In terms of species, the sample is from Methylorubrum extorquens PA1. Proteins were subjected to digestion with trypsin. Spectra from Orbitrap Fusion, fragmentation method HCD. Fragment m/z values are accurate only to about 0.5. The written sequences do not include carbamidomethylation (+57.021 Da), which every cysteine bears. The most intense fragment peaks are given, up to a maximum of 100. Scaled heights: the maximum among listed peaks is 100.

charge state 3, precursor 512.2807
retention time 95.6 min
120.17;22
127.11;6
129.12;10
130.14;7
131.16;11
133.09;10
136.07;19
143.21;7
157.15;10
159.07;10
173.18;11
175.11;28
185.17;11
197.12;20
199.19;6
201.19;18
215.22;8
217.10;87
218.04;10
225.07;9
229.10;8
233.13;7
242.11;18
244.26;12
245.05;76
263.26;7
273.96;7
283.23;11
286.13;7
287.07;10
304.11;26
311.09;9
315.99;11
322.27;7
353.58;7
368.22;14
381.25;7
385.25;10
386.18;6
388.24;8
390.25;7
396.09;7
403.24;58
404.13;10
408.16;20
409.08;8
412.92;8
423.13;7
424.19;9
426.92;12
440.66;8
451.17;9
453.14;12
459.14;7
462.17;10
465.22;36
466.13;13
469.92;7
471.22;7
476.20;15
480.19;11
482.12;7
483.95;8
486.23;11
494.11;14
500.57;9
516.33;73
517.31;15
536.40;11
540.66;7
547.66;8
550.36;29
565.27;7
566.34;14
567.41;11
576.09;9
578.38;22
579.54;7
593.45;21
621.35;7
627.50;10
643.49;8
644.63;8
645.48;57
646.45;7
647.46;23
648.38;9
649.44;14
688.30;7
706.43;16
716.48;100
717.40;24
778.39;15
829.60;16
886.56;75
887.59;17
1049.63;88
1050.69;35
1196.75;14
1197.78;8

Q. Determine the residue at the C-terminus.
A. Arginine (R).

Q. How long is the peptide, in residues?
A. 14 residues.

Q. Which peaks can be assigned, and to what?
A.
y1	175.11
y2	304.11
y3	403.24
y4	516.33
y5	645.48
y6	716.48
y7	829.60
y8	886.56
y9	1049.63
y10	1196.75
y11^2+	647.46
b2	129.12
b3	242.11
b5	486.23
b6	649.44
b7	706.43
y1-H2O	157.15
y2-H2O	286.13
y3-H2O	385.25
b7-H2O	688.30
a6	621.35
immonium F	120.17
immonium Y	136.07
y3 isotope	404.13
y4 isotope	517.31
y5 isotope	646.45
y6 isotope	717.40
y8 isotope	887.59
y9 isotope	1050.69
y10 isotope	1197.78

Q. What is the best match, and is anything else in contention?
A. {"GAIPFYGIAELVER": "99%"}